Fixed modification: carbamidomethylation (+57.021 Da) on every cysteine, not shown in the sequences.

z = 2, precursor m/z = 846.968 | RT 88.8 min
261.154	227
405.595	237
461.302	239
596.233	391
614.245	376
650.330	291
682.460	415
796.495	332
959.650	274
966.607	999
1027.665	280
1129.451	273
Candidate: [-17.0265]-QASENTLGLNPIIALR (0.90)
Formula: C74H125N21O24; Share of listed intensity explained: 58%; Bond coverage: 4 of 15; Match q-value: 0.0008
Annotated peaks: b6-H2O (596.233); b6 (614.245); y6 (682.460); y7 (796.495); y9 (966.607)

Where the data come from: enzyme=trypsin. Instrument used: Q Exactive. Fragmentation used: HCD.